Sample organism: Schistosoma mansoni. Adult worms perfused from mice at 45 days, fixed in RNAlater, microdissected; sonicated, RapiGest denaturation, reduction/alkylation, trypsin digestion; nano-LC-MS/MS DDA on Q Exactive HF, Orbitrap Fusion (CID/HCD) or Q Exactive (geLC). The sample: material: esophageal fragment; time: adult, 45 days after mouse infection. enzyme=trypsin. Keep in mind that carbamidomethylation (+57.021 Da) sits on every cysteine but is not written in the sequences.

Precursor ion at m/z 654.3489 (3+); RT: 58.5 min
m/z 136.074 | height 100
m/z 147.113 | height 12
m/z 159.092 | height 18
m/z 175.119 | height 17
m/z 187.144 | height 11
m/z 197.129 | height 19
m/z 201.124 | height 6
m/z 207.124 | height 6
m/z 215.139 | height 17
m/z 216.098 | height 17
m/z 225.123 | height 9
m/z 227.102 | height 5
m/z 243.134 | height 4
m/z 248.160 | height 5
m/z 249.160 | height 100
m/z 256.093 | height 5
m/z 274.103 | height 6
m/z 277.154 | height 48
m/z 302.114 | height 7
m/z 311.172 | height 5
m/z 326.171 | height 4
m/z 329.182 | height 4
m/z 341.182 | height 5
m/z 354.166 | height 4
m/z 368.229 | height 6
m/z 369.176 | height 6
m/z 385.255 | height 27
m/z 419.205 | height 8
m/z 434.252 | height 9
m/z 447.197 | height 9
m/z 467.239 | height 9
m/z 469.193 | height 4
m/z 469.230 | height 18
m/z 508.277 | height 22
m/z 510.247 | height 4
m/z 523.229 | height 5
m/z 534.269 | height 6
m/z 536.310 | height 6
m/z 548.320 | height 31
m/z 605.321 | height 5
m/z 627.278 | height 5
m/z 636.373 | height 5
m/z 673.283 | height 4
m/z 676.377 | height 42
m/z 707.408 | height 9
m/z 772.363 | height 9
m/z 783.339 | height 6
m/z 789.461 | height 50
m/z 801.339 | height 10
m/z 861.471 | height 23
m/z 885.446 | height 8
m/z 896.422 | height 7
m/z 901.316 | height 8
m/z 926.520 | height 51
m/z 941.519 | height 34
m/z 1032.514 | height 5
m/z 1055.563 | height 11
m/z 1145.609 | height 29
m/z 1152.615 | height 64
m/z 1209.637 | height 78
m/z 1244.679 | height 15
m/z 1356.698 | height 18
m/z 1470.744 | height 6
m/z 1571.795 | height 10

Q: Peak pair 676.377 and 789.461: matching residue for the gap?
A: The separation is 113.084, consistent with leucine or isoleucine (L/I) at residue mass 113.084.

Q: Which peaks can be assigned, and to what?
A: 175.119 = y1, 385.255 = y3, 548.320 = y4, 676.377 = y5, 789.461 = y6, 926.520 = y7, 1055.563 = y8, 1152.615 = y9, 1209.637 = y10, 1356.698 = y11, 1470.744 = y12, 1571.795 = y13, 277.154 = b2, 368.229 = y3-NH3, 885.446 = b15-NH3^2, 249.160 = a2, 187.144 = internal-IT-CO, 197.129 = internal-IT-H2O, 215.139 = internal-IT, 216.098 = internal-TN, 227.102 = internal-PE, 311.172 = internal-ITN-H2O, 329.182 = internal-ITN, 136.074 = imm(Y)

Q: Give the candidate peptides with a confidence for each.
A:
1. LYITNFGPEHLQYPIR (99%)

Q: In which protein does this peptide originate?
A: Low-density lipoprotein receptor (Ldl) (A0A3Q0KD55), residues 200 to 215; number of other genes with the same peptide: 2.

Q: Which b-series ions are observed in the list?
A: b2.